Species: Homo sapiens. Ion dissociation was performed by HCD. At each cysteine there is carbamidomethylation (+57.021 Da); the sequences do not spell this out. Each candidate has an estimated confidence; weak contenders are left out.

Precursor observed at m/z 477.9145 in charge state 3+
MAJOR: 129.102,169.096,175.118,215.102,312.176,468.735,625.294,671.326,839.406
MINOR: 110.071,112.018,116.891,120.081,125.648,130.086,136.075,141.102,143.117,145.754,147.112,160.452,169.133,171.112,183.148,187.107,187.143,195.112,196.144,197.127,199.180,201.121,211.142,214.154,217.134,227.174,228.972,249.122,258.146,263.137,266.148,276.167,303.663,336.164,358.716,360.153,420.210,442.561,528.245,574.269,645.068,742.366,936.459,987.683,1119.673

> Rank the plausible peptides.
VDIPAPPAPFDHR
ID confidence: 0.99

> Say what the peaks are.
  175.118 y(1)
  312.176 y(2)
  574.269 y(4)
  671.326 y(5)
  336.164 y(5)++
  742.366 y(6)
  839.406 y(7)
  420.210 y(7)++
  936.459 y(8)
  468.735 y(8)++
  215.102 b(2)
  187.107 a(2)
  141.102 PA-CO internal
  169.096 PA internal
  183.148 IP-CO internal
  195.112 PP internal
  211.142 IP internal
  266.148 PAP internal
  360.153 PFD internal
  528.245 PAPFD internal
  625.294 PPAPFD internal
  110.071 imm(H)
  120.081 imm(F)